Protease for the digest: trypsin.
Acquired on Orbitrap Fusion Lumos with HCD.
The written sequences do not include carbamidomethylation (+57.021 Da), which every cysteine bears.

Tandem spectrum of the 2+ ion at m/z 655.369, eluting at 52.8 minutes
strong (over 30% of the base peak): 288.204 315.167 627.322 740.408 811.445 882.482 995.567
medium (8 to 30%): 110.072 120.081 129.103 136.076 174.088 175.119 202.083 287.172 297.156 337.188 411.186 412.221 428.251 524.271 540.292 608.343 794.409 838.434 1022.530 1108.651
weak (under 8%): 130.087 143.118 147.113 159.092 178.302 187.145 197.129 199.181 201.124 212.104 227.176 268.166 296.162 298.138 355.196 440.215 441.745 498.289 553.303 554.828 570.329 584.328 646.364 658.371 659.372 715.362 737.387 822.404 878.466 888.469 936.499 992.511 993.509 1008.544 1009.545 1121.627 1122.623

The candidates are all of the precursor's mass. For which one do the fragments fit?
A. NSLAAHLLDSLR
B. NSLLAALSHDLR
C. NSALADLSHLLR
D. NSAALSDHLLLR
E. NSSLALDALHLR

B: NSLLAALSHDLR. In terms of matched b and y ions, the counts are 9 for A, 17 for B, 6 for C, 6 for D and 6 for E.

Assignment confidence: 99%
Identified fragments:
- immonium H, 110.072
- a2, 174.088
- y1, 175.119
- int. LL-CO, 199.181
- int. SL, 201.124
- b2, 202.083
- int. LL, 227.176
- a3, 287.172
- y2, 288.204
- b3-H2O, 297.156
- b3-NH3, 298.138
- b3, 315.167
- b4, 428.251
- y8^2+, 441.745
- y9^2+, 498.289
- y4, 540.292
- b6-NH3, 553.303
- y10^2+, 554.828
- b6, 570.329
- y5, 627.322
- precursor-H2O^2+, 646.364
- y6, 740.408
- y7, 811.445
- y8, 882.482
- y9, 995.567
- b10, 1022.530
- y10, 1108.651